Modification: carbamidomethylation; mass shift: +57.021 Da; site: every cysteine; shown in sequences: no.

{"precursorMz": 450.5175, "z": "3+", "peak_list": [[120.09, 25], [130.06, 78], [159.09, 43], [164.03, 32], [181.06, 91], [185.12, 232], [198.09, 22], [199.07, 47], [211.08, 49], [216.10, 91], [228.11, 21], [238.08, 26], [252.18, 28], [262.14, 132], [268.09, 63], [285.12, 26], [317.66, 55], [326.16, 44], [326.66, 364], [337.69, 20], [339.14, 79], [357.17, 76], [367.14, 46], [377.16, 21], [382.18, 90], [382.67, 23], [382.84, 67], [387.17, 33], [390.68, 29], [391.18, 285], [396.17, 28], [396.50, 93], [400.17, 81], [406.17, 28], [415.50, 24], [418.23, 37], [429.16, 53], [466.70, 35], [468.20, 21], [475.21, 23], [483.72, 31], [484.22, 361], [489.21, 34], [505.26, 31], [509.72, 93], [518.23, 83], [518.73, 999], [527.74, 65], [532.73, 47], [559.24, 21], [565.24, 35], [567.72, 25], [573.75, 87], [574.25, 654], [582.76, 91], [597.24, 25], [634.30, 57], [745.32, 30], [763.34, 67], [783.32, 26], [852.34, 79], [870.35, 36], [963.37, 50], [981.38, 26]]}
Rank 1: SQS(+79.97)WEER(+10.01)GDR(+10.01)
ID confidence: high, 99%
Error: -0.4 ppm; Explained intensity: 53%; Bonds covered: 7 of 9; Species: Homo sapiens; Neutral mass: 1348.531 Da; Order taken from the database: S1-Q2, G8-D9
Annotated peaks:
185.12,y1 +R(+10.01)
357.17,y3 +GD
262.14,y4²⁺ +R(+10.01)
326.66,y5²⁺ +E
391.18,y6²⁺ +E
484.22,y7²⁺ +W
567.72,y8²⁺ +S(+79.97)
216.10,b2 +SQ
317.66,y5-H2O²⁺
382.18,y6-H2O²⁺
382.67,y6-NH3²⁺
475.21,y7-H2O²⁺
518.73,y8-H3PO4²⁺
582.76,y9-H3PO4²⁺
198.09,b2-H2O
199.07,b2-NH3
285.12,b3-H3PO4
468.20,ER(+10.01)GD internal
159.09,imm. W

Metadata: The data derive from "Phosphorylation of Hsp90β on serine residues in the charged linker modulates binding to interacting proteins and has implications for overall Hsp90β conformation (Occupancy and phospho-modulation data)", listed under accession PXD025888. Organism of origin: Homo sapiens. Spectra from Orbitrap Fusion.